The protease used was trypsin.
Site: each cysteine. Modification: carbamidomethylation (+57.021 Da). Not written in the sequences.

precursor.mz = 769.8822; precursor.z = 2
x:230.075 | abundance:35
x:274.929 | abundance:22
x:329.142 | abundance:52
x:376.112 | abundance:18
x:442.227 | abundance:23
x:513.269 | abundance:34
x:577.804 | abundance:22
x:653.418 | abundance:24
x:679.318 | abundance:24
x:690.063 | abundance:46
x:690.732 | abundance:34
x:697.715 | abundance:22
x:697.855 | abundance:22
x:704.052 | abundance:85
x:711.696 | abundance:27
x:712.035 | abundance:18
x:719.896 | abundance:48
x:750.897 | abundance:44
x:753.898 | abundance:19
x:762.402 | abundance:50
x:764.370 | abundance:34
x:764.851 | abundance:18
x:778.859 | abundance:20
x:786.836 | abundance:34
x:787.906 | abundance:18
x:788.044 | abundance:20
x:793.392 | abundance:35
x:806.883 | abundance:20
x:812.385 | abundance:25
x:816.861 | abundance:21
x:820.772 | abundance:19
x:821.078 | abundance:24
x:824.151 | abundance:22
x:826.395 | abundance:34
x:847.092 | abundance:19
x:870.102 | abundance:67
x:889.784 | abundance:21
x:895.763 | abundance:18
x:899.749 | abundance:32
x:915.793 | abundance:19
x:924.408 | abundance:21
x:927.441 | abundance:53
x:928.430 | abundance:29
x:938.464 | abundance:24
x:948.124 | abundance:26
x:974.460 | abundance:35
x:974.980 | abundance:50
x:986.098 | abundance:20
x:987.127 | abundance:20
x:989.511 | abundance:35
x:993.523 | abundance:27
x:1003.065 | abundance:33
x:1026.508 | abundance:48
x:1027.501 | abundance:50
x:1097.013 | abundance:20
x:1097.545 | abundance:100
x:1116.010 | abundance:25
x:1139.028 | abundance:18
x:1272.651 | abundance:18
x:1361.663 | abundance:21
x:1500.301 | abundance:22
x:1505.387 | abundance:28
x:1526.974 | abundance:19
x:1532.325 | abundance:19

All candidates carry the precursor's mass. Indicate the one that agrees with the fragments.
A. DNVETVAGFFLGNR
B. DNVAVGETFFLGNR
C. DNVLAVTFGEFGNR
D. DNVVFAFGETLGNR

(C)
Matched b and y ions per candidate: 2 for A, 2 for B, 9 for C and 3 for D.

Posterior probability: 0.99
Peak annotations:
230.075 b2
329.142 b3
442.227 b4
513.269 b5
679.318 y6
826.395 y7
927.441 y8
1026.508 y9
1097.545 y10